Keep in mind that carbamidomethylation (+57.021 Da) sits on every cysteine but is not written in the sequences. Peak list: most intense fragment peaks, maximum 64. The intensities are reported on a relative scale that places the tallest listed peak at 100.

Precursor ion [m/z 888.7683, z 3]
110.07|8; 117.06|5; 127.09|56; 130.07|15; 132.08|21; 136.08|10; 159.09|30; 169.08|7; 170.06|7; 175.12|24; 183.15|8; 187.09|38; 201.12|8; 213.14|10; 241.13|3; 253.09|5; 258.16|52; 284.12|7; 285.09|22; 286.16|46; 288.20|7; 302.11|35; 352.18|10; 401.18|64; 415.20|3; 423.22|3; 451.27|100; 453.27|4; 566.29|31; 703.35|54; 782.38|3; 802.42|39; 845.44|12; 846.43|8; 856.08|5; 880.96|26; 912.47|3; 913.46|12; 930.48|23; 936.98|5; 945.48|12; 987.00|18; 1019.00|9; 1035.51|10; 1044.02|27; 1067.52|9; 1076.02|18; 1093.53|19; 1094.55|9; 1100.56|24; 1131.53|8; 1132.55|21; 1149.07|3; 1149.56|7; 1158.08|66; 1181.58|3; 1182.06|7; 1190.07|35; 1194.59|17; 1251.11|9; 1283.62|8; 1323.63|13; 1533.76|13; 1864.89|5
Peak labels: 110.07 (imm H); 136.08 (imm Y); 159.09 (imm W); 175.12 (y1); 253.09 (int. HD); 258.16 (a2); 286.16 (b2); 288.20 (y2); 302.11 (int. WD); 352.18 (y5²⁺); 401.18 (b3); 415.20 (int. WDL); 451.27 (y3); 566.29 (y4); 703.35 (y5); 802.42 (y6); 845.44 (y13²⁺); 880.96 (y14²⁺); 912.47 (y7-H2O); 913.46 (y7-NH3); 930.48 (y7); 945.48 (y15²⁺); 987.00 (y16-CH4SO²⁺); 1019.00 (y16²⁺); 1044.02 (y17-CH4SO²⁺); 1076.02 (y17²⁺); 1093.53 (y8); 1100.56 (y18-CH4SO²⁺); 1131.53 (b9); 1132.55 (y18²⁺); 1158.08 (y19-CH4SO²⁺); 1190.07 (y19²⁺); 1194.59 (y9); 1323.63 (y10); 1533.76 (y12)
Sequence: VWDLNM[+15.9949]EARPIETYQVHDYLR
Certainty: near certain
Modified residues: oxidation on M6; Theoretical neutral mass: 2663.2802 Da; Precursor error: +1.1 ppm; Share of listed intensity explained: 75%; Backbone bonds with an ion: 18 of 20; Taxon: Homo sapiens; Order not shown by the fragments: V1-W2, P10-I11

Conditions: Sampled organism(s): Homo sapiens. Enzymatic digestion was performed using trypsin. The fragments were produced by HCD.